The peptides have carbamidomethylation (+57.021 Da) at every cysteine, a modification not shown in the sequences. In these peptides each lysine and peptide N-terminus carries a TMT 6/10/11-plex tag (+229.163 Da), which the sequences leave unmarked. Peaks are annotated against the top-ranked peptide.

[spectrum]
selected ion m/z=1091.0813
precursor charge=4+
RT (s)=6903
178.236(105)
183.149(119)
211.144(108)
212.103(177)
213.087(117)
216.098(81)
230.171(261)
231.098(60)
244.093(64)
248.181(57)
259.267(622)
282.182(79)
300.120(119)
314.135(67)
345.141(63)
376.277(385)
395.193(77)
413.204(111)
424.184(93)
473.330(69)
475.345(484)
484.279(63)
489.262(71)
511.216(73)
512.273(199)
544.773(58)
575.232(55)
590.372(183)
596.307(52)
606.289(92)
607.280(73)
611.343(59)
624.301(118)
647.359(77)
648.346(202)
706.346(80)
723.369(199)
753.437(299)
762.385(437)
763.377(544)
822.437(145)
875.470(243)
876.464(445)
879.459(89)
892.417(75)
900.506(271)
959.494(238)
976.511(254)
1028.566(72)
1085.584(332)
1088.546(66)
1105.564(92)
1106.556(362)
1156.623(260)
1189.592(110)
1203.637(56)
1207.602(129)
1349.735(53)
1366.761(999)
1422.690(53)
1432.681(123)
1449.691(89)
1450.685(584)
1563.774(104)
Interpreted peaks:
183.15: internal IP-CO
211.14: internal IP
212.10: internal PN
213.09: internal PD
216.10: internal TN
230.17: whole tag
231.10: internal TE
244.09: internal NE
282.18: internal PIA
300.12: internal PDS
345.14: internal ETN
376.28: y1
413.20: internal PDSL
424.18: internal PNPD
475.35: y2
511.22: internal PNPDS
512.27: internal PDSLV
590.37: y3
611.34: internal PDSLVV
624.30: internal PNPDSL
647.36: b4
753.44: y4
762.39: b5
875.47: b6
900.51: y5
959.49: b7-NH3
976.51: b7
1028.57: y6
1085.58: y7
1105.56: b8
1156.62: y8
1189.59: b9-NH3
1349.74: y10-NH3
1366.76: y10
1432.68: b11-NH3
1449.69: b11
Best candidate: TTTNDITETNEIPNPDSLVVGQTIVIPIAGQFYDVK (highly likely)
Modified residues: only the fixed ones; Formula: C189[13C]8H316N44[15N]2O64; Monoisotopic mass: 4360.3096 Da; Precursor mass error: -3.1 ppm; Share of listed intensity explained: 60%; Bond coverage: 15 of 35; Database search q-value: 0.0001; Residues whose order the peaks leave open: T1-N4, T9-E11, I12-I26, P27-I28

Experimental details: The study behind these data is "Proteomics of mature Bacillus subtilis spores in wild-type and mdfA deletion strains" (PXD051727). The sample under study is from Bacillus subtilis PY79. Experimental condition: strain: PY79; material: mature spores; extract: high pH reversed-phase peptide fraction; fraction: 4. Proteins were digested with trypsin. Recorded on Orbitrap Fusion.